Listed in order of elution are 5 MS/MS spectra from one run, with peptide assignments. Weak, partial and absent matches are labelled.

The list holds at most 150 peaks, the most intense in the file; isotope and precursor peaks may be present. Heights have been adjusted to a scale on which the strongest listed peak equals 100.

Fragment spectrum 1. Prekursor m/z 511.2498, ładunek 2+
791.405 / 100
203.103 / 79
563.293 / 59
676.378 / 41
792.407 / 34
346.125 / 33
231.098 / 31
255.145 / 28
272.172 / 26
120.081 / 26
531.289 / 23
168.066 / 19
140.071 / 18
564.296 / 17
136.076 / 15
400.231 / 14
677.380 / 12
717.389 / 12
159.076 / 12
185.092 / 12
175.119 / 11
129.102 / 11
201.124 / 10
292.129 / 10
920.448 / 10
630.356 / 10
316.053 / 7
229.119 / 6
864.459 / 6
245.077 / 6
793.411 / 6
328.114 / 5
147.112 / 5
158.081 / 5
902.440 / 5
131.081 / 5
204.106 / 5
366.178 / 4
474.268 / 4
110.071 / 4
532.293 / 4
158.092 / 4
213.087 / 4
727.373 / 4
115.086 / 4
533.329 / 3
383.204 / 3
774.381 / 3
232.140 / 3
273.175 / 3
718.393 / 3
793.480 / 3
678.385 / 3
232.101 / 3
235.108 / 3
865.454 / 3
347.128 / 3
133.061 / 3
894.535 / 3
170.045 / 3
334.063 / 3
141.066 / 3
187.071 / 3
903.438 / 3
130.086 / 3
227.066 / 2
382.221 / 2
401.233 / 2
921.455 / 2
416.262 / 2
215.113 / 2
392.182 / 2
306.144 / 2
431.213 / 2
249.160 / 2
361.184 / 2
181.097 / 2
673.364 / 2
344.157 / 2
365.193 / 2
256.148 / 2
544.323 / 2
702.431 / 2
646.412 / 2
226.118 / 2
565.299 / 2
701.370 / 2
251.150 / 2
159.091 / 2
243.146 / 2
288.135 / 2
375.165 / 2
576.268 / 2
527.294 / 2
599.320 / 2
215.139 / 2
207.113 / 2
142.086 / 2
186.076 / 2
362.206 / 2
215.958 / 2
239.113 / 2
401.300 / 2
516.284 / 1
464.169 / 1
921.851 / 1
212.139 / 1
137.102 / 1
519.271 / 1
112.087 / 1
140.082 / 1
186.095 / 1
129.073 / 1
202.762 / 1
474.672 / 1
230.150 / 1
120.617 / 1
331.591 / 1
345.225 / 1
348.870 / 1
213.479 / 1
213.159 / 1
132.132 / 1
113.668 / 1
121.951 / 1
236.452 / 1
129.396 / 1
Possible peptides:
1. TEDIYQPR, very strong
Theoretical neutral mass: 1020.4876 Da
Error: -2.5 ppm
Protein's organism: Bos taurus
Peak annotations:
immonium R-17: 112.09
immonium Y: 136.08
y1-17: 158.09
y1: 175.12
DI-28 internal: 201.12
a2: 203.10
a2 M+1: 204.11
b2-18: 213.09
QP internal: 226.12
ED-18 internal: 227.07
DI internal: 229.12
b2: 231.10
b2 M+1: 232.10
ED internal: 245.08
y2-17: 255.15
y2-17 M+1: 256.15
y2: 272.17
y2 M+1: 273.18
YQ internal: 292.13
b3-18: 328.11
b3: 346.13
b3 M+1: 347.13
y3-18: 382.22
y3-17: 383.20
DIY internal: 392.18
y3: 400.23
y3 M+1: 401.23
y4: 563.29
y4 M+1: 564.30
y4 M+2: 565.30
y5: 676.38
y5 M+1: 677.38
y5 M+2: 678.39
y6-17: 774.38
y6: 791.41
y6 M+1: 792.41
y6 M+2: 793.41
y7-18: 902.44
y7-18 M+1: 903.44
y7: 920.45
y7 M+1: 921.46

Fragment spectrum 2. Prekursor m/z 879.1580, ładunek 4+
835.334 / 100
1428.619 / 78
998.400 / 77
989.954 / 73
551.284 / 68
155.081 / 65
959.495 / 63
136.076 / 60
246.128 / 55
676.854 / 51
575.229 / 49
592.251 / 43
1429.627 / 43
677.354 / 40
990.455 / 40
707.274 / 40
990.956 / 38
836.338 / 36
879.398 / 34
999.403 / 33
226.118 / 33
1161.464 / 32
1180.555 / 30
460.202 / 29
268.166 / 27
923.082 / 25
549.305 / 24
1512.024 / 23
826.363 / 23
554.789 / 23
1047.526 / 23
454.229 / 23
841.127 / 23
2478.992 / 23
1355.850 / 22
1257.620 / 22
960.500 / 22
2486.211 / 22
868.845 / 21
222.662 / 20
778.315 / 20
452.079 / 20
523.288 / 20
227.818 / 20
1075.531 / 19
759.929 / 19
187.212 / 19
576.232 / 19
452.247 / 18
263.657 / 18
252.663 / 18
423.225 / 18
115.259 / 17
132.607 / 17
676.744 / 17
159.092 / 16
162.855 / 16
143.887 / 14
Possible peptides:
1. C[+57.0215]LWDPPGPLSGPAGQPPEVQPGLYYGADEQC[+57.0215]R isolated at M+2, strong
Theoretical neutral mass: 3510.5973 Da
Peak annotations:
immonium Y: 136.08
PG internal: 155.08
immonium W: 159.09
QP internal: 226.12
a2: 246.13
GPL internal: 268.17
PPEV internal: 423.23
PGPLS internal: 452.25
PEVQ internal: 454.23
b3: 460.20
PLSGPA internal: 523.29
PPGPLS internal: 549.31
PPEVQ internal: 551.28
b4: 575.23
b4 M+1: 576.23
y4: 592.25
y5: 707.27
y6: 778.32
b7: 826.36
y7: 835.33
y7 M+1: 836.34
y17^2: 989.95
y17^2 M+1: 990.46
y17^2 M+2: 990.96
y8: 998.40
y8 M+1: 999.40
y9: 1161.46
b11: 1180.56
y12: 1428.62
y12 M+1: 1429.63

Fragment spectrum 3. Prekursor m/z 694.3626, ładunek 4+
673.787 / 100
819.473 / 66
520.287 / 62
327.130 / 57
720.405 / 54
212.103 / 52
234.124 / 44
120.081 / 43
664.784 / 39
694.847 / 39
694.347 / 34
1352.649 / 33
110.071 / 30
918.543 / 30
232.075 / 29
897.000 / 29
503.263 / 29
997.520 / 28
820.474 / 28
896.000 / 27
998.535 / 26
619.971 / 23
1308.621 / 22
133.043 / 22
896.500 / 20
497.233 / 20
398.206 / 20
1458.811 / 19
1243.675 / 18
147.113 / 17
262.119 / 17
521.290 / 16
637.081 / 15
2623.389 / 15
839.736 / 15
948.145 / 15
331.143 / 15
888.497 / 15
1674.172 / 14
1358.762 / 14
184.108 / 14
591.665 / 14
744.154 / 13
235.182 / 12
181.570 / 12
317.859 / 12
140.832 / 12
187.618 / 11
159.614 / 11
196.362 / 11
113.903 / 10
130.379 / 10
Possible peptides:
1. PNDVAC[+57.0215]VLDPVHTISHTVVSLPTFR, strong
Theoretical neutral mass: 2773.4221 Da
Error: -0.3 ppm
Peak annotations:
immonium H: 110.07
immonium F: 120.08
immonium C(cam): 133.04
a2: 184.11
b2: 212.10
AC[+57.0215] internal: 232.08
b3: 327.13
VAC[+57.0215] internal: 331.14
b5: 497.23
y4-17: 503.26
y4: 520.29
y4 M+1: 521.29
y6: 720.41
y7: 819.47
y7 M+1: 820.47
y16^2: 896.00
y16^2 M+1: 896.50
y16^2 M+2: 897.00
y8: 918.54
y11: 1243.68

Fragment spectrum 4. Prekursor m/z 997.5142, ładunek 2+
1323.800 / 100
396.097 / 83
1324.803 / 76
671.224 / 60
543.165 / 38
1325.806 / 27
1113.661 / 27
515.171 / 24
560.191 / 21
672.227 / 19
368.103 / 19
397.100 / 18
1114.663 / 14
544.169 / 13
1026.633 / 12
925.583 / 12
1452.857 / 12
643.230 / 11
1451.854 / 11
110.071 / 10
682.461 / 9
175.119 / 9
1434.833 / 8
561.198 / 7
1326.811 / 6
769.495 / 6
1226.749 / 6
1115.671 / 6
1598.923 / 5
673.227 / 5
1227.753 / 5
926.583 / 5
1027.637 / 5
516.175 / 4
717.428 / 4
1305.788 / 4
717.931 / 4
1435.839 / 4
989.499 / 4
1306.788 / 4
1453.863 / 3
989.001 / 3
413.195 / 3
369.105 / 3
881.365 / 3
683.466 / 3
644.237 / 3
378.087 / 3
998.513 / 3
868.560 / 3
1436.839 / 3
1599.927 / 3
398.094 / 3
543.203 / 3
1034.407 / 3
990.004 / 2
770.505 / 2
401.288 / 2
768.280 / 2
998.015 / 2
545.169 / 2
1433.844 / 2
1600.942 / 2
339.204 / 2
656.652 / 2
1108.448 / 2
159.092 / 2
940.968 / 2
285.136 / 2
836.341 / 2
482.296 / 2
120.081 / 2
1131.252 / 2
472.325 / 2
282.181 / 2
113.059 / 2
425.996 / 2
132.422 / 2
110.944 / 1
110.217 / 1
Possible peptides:
1. C[+39.9949]DHFQPISTGVSPLALIR, moderate
Peak annotations:
immonium H: 110.07
immonium F: 120.08
y1: 175.12
PLA internal: 282.18
HF internal: 285.14
QPI internal: 339.20
a3: 368.10
a3 M+1: 369.11
b3-18: 378.09
b3: 396.10
b3 M+1: 397.10
y3: 401.29
HFQ internal: 413.20
y4: 472.33
a4: 515.17
a4 M+1: 516.18
b4: 543.17
b4 M+1: 544.17
b4 M+2: 545.17
a5: 643.23
a5 M+1: 644.24
b5: 671.22
b5 M+1: 672.23
b5 M+2: 673.23
y6: 682.46
y6 M+1: 683.47
y14-18^2: 717.43
y14-18^2 M+1: 717.93
b6: 768.28
y7: 769.50
y7 M+1: 770.51
y8: 868.56
b7: 881.37
y9: 925.58
y9 M+1: 926.58
parent-17^2: 989.00
parent-17^2 M+1: 989.50
parent-17^2 M+2: 990.00
y10: 1026.63
y10 M+1: 1027.64
b10-18: 1108.45
y11: 1113.66
y11 M+1: 1114.66
y11 M+2: 1115.67
y12: 1226.75
y12 M+1: 1227.75
y13-18: 1305.79
y13-18 M+1: 1306.79
y13: 1323.80
y13 M+1: 1324.80
y13 M+2: 1325.81
y13 M+3: 1326.81
y14-18: 1433.84
y14-17: 1434.83
y14-17 M+1: 1435.84
y14-17 M+2: 1436.84
y14: 1451.85
y14 M+1: 1452.86
y14 M+2: 1453.86
y15: 1598.92
y15 M+1: 1599.93
y15 M+2: 1600.94

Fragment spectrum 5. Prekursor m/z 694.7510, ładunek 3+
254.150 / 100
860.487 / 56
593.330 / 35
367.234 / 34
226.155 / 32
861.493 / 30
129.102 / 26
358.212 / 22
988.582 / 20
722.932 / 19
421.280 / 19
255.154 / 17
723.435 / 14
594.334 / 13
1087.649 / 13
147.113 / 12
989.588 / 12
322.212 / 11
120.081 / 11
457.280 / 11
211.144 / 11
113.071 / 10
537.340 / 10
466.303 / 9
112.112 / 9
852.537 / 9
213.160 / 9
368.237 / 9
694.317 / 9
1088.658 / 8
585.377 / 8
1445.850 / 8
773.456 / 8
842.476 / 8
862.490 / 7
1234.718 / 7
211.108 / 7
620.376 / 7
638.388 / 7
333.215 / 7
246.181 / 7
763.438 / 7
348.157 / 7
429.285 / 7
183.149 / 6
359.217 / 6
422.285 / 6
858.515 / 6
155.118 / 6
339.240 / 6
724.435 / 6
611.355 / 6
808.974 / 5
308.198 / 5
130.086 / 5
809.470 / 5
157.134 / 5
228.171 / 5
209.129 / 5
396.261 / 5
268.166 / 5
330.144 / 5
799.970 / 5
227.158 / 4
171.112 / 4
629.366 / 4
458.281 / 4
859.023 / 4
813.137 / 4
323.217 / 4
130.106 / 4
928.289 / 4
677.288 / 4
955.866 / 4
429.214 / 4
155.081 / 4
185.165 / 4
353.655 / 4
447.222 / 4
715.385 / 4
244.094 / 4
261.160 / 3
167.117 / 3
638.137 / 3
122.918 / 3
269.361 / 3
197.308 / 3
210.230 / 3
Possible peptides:
1. [+26.0157]-LNLVATPLFVKPGIPYSVK, strong
Theoretical neutral mass: 2081.2289 Da
Error: +1.1 ppm
Peak annotations:
a1: 112.11
immonium F: 120.08
y1-18: 129.10
y1-17: 130.09
y1-18 M+1: 130.11
y1: 147.11
PG internal: 155.08
VA internal: 171.11
PL-28 internal: 183.15
LV-28 internal: 185.17
PL internal: 211.14
LV internal: 213.16
a2: 226.16
a2 M+1: 227.16
y2-18: 228.17
y2: 246.18
b2: 254.15
b2 M+1: 255.15
LF internal: 261.16
PGI internal: 268.17
PYS-18 internal: 330.14
y3: 333.22
a3: 339.24
PYS internal: 348.16
PLF internal: 358.21
PLF internal M+1: 359.22
b3: 367.23
b3 M+1: 368.24
KPGI internal: 396.26
PYSV internal: 447.22
PLFV internal: 457.28
PLFV internal M+1: 458.28
b4: 466.30
b5: 537.34
PLFVK internal: 585.38
y5: 593.33
y5 M+1: 594.33
b6-18: 620.38
b6: 638.39
y13^2: 722.93
y13^2 M+1: 723.44
y7: 763.44
y14^2: 773.46
y15-18^2: 799.97
y15^2: 808.97
y15^2 M+1: 809.47
y8-18: 842.48
y16^2: 858.52
y16^2 M+1: 859.02
y8: 860.49
y8 M+1: 861.49
y8 M+2: 862.49
y9: 988.58
y9 M+1: 989.59
y10: 1087.65
y10 M+1: 1088.66
y11: 1234.72

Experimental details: Proteolysis was carried out with trypsin. MS/MS acquired on Q Exactive.